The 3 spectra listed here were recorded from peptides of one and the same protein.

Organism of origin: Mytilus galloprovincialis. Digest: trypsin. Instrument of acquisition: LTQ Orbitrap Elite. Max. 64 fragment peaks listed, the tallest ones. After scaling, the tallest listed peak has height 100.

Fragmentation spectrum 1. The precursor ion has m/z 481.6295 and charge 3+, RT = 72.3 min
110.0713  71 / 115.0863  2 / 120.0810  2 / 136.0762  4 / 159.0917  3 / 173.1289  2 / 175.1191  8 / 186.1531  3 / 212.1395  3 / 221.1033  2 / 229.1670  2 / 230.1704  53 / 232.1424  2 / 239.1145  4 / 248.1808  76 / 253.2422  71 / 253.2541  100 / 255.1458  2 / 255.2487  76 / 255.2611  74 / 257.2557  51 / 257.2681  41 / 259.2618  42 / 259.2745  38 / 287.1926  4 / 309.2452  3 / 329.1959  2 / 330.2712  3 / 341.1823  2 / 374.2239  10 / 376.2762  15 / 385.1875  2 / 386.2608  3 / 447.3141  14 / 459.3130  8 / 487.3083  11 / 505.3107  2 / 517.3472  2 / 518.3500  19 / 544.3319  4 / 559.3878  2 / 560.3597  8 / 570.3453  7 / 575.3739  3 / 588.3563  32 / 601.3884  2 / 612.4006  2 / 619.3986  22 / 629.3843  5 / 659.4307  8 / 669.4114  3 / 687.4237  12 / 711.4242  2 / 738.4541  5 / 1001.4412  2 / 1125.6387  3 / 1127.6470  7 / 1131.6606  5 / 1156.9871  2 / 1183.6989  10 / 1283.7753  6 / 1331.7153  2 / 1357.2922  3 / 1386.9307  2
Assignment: [TMT6plex]-GSLTVHTAAK[TMT6plex]
Est. probability: 0.99
Other contenders: none in contention
Assignments:
m/z 110.0713: H immonium
m/z 230.1704: whole tag
m/z 287.1926: b1
m/z 374.2239: b2
m/z 376.2762: y1
m/z 447.3141: y2
m/z 459.3130: a3
m/z 487.3083: b3
m/z 518.3500: y3
m/z 560.3597: a4
m/z 570.3453: b4-H2O
m/z 588.3563: b4
m/z 601.3884: y4-H2O
m/z 619.3986: y4
m/z 659.4307: a5
m/z 669.4114: b5-H2O
m/z 687.4237: b5
m/z 738.4541: y5-H2O

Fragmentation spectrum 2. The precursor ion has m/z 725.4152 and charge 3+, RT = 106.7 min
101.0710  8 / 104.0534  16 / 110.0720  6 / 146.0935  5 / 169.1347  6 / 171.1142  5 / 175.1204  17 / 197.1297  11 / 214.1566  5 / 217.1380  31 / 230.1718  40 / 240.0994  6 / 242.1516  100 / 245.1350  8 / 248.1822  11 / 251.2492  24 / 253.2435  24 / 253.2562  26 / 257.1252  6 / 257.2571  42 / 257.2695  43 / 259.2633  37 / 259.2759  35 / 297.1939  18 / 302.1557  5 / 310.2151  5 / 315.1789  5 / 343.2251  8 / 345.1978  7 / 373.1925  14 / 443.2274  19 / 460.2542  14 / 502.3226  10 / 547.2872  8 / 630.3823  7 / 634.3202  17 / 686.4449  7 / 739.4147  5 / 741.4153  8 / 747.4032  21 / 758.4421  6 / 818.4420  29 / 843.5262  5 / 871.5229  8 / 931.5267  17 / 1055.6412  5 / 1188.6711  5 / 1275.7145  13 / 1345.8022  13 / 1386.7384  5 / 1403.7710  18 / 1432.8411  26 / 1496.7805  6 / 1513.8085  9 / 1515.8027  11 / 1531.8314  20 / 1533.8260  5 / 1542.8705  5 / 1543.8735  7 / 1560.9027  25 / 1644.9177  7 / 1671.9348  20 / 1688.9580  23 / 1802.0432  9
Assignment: AGLMIQQSGK[TMT6plex]IALSSPTSR
Est. probability: 0.99
Other contenders: none in contention
Assignments:
m/z 101.0710: a2
m/z 104.0534: M immonium
m/z 171.1142: internal GL
m/z 175.1204: y1
m/z 214.1566: a3
m/z 217.1380: internal LM-CO
m/z 230.1718: whole tag
m/z 242.1516: b3
m/z 245.1350: internal LM
m/z 257.1252: internal QQ
m/z 302.1557: internal GLM
m/z 345.1978: a4
m/z 373.1925: b4
m/z 443.2274: y4-NH3
m/z 460.2542: y4
m/z 502.3226: internal SGK[TMT6plex]
m/z 547.2872: y5
m/z 630.3823: internal QSGK[TMT6plex]
m/z 634.3202: y6
m/z 747.4032: y7
m/z 818.4420: y8
m/z 931.5267: y9
m/z 1345.8022: y11
m/z 1432.8411: y12
m/z 1543.8735: y13-NH3
m/z 1560.9027: y13
m/z 1671.9348: y14-NH3
m/z 1688.9580: y14
m/z 1802.0432: y15

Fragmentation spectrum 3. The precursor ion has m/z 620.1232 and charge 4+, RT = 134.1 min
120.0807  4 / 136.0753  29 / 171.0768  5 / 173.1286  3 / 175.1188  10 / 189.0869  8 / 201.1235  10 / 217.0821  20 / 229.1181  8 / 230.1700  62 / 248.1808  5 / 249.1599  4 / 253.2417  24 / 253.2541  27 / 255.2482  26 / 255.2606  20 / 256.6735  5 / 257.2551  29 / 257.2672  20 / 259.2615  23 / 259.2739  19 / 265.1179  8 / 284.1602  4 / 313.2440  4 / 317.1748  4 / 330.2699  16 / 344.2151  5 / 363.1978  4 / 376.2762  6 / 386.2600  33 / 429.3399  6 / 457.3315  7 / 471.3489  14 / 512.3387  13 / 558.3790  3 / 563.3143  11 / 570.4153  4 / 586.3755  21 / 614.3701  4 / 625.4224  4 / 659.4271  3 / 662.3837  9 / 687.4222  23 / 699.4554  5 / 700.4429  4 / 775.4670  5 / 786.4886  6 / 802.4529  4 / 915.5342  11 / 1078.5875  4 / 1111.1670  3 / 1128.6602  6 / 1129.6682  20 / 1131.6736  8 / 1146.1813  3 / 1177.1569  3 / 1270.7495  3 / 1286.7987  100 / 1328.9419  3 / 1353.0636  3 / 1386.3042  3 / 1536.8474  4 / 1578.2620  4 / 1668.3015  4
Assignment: TDIK[TMT6plex]VEYLPGK[TMT6plex]IVSLTSR
Est. probability: 0.99
Other contenders: none in contention
Assignments:
m/z 136.0753: Y immonium
m/z 175.1188: y1
m/z 189.0869: a2
m/z 217.0821: b2
m/z 230.1700: whole tag
m/z 344.2151: b4++
m/z 363.1978: y3
m/z 512.3387: internal PGK[TMT6plex]
m/z 563.3143: y5
m/z 570.4153: internal IK[TMT6plex]V
m/z 586.3755: y9-H2O++
m/z 625.4224: internal LPGK[TMT6plex]
m/z 659.4271: a4
m/z 662.3837: y6
m/z 687.4222: b4
m/z 699.4554: internal IK[TMT6plex]VE
m/z 700.4429: y11++
m/z 775.4670: y7
m/z 786.4886: b5
m/z 915.5342: b6
m/z 1078.5875: b7
m/z 1286.7987: y10

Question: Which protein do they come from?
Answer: Vitellinogen open beta-sheet domain-containing protein (MGAL_10B011716, A0A8B6HL13).